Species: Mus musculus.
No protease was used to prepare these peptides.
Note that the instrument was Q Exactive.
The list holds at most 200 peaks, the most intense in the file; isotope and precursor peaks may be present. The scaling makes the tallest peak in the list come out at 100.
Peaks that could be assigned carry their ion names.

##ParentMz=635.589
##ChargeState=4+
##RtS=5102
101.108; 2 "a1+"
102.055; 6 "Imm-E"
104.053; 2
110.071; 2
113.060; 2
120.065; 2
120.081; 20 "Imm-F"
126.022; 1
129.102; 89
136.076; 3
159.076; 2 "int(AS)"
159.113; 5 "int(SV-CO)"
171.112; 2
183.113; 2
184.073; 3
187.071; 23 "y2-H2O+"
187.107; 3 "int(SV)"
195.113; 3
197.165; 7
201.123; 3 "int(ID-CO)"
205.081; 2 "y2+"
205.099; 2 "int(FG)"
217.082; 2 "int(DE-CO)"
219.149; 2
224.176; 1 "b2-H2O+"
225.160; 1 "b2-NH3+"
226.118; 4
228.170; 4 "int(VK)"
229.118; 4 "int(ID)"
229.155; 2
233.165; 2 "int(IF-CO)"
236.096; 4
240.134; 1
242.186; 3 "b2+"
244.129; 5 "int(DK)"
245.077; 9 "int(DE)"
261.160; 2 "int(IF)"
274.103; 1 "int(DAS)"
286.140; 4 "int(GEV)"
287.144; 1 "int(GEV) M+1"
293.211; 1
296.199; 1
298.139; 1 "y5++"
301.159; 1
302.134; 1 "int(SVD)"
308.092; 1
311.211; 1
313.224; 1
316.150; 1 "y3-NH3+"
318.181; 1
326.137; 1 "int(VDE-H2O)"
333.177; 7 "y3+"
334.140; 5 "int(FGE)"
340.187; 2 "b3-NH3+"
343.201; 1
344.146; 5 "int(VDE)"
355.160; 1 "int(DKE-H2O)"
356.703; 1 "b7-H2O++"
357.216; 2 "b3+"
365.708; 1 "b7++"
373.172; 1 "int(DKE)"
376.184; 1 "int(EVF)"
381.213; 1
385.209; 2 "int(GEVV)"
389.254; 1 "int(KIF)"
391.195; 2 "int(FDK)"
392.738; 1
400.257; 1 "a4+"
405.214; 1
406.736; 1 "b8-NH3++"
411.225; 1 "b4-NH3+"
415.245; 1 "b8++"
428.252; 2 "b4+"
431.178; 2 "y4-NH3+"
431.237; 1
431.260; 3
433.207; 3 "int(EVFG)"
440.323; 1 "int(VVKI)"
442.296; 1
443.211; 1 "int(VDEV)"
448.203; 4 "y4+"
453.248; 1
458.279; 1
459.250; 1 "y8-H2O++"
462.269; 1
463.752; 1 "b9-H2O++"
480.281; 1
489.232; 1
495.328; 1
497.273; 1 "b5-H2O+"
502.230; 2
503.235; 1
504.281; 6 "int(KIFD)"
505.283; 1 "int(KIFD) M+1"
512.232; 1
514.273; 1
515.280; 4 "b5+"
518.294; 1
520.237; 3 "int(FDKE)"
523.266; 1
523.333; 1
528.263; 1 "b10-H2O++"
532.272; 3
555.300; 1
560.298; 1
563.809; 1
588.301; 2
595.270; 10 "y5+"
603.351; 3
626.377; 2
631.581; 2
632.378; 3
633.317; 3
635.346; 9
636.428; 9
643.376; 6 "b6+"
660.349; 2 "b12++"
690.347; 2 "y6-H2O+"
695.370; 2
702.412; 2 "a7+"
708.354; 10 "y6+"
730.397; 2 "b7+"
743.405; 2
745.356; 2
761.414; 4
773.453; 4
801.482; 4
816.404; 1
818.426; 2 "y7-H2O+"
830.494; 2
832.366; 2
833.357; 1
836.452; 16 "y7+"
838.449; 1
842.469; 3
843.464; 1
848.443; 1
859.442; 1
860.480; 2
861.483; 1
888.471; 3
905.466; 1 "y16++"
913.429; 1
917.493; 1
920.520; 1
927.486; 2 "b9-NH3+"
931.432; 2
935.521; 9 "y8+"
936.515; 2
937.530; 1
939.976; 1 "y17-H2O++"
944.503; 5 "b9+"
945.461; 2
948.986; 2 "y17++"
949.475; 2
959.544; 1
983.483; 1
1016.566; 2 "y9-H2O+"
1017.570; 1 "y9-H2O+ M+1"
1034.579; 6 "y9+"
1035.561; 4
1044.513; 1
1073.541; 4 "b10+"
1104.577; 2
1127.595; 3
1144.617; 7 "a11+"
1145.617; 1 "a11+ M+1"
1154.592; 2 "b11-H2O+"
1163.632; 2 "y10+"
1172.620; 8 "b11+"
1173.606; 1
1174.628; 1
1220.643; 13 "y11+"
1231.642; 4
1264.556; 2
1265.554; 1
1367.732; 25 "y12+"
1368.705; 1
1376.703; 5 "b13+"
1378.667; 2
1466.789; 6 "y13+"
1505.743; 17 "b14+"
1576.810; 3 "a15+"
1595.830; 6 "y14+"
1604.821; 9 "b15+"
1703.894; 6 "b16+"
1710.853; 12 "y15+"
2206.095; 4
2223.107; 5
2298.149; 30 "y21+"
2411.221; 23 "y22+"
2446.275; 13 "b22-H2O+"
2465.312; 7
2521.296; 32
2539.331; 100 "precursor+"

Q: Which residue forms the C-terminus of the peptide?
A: G (glycine).

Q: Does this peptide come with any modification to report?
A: No, none.

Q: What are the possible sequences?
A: KIDASKSVDEVFGEVVKIFDKEG
Confidence: 0.99
Could also be: none close

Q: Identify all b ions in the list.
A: b2, b3, b4, b5, b6, b7, b8, b9, b10, b11, b12, b13, b14, b15 and b16.

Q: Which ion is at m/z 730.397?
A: The peak at m/z 730.397 is b7+: the first 7 residues (KIDASKS), charge 1+.